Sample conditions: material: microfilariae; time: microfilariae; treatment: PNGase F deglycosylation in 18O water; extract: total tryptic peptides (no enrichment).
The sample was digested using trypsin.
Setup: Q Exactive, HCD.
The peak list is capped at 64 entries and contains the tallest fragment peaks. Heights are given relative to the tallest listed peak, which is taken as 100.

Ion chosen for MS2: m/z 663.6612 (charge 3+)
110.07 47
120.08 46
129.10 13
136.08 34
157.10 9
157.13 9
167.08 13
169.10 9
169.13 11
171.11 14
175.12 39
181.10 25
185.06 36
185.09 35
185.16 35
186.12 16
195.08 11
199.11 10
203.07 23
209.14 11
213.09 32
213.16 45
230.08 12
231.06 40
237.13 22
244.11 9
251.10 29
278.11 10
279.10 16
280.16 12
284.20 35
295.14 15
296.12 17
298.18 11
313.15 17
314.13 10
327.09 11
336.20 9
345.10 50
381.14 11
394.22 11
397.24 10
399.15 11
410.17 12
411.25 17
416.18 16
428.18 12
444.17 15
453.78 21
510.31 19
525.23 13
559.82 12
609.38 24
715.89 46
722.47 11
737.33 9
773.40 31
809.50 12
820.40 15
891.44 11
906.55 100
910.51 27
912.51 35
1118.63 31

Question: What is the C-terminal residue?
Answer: That is arginine (R).

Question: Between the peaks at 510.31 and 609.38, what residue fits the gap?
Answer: The peaks are 99.07 apart, matching valine (V) with residue mass 99.07.

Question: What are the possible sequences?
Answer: DDNVDPTNPDPSIVVHVR - almost certain

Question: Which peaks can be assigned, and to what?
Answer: imm(H) (110.07), int(PS-CO) (157.10), int(PS-H2O) (167.08), int(PT-CO) (171.11), y1 (175.12), int(PT-H2O) (181.10), int(PS) (185.09), int(IV-CO) (185.16), int(PT) (199.11), a2 (203.07), int(VH-CO) (209.14), int(DP) (213.09), int(IV) (213.16), int(DN) (230.08), b2 (231.06), int(VH) (237.13), int(PSI-H2O) (280.16), int(PTN-H2O) (295.14), int(DPT-H2O) (296.12), int(PSI) (298.18), int(PTN) (313.15), int(DPT) (314.13), b3-H2O (327.09), int(VVH) (336.20), b3 (345.10), y3-NH3 (394.22), int(PSIV) (397.24), y3 (411.25), a4 (416.18), int(DPTN) (428.18), b4 (444.17), y8^2 (453.78), y4 (510.31), int(PTNPD) (525.23), y10^2 (559.82), y5 (609.38), y13^2 (715.89), y6 (722.47), y14^2 (773.40), y7 (809.50), y8 (906.55), y10 (1118.63)

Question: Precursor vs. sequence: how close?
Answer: Theory gives m/z 663.6606; the error is then +0.9 ppm.

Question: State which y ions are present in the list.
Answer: y1, y3, y4, y5, y6, y7, y8, y10, y13 and y14.

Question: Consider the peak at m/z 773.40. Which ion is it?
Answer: The peak at m/z 773.40 belongs to y14^2, i.e. the last 14 residues (DPTNPDPSIVVHVR), charge 2+.

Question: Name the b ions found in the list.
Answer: b2, b3 and b4.